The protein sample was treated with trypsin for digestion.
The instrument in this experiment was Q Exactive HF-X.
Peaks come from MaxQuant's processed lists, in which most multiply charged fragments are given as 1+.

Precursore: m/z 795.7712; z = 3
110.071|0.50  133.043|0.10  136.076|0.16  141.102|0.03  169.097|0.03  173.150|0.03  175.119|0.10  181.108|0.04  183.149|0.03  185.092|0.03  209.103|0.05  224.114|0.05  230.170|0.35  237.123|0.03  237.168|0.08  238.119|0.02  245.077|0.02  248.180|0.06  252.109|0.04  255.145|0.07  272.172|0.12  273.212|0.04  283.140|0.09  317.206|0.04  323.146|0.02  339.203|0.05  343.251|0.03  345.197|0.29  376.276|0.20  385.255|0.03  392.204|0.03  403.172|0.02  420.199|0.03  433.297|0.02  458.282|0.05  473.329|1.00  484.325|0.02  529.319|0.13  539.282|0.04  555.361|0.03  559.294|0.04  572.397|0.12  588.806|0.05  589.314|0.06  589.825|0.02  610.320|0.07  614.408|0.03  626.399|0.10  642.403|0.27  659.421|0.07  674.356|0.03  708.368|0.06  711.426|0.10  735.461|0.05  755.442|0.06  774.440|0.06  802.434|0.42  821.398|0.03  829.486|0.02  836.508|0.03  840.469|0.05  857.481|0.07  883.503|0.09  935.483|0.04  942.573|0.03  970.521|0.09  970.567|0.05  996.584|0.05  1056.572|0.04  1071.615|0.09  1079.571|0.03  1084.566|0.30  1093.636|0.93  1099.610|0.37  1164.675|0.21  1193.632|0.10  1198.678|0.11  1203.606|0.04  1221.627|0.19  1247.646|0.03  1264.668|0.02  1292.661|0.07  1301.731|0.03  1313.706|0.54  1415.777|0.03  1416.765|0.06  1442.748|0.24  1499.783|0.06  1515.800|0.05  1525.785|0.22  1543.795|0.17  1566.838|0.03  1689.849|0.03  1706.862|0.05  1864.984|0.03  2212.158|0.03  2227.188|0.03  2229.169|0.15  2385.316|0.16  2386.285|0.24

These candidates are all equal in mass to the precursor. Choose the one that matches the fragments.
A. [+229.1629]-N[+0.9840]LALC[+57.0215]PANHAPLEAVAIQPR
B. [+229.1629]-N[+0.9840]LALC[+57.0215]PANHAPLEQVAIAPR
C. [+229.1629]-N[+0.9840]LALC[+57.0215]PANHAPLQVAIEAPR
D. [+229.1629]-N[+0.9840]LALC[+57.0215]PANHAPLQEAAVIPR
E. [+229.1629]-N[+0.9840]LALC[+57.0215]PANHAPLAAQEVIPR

Select D ([+229.1629]-N[+0.9840]LALC[+57.0215]PANHAPLQEAAVIPR).

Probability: 99%
Peak annotations: Imm-H 110.07, Imm-C(cam) 133.04, y1 175.12, cleaved tag 230.17, y2-NH3 255.15, y2 272.17, int(PAN) 283.14, a1 317.21, int(ANH) 323.15, int(PLQ) 339.20, b1 345.20, y3 385.26, int(PANH) 420.20, b2 458.28, y4 484.33, b3 529.32, int(PLQEA) 539.28, y5 555.36, int(PLQEAA) 610.32, a4 614.41, y6 626.40, b4 642.40, y7 755.44, a5 774.44, b5 802.43, y8 883.50, b7 970.52, y9 996.58, a8 1056.57, b8 1084.57, y10 1093.64, y11 1164.68, a9 1193.63, b9-H2O 1203.61, b9 1221.63, a10 1264.67, b10 1292.66, y12 1301.73, y13 1415.78, y15-NH3 1566.84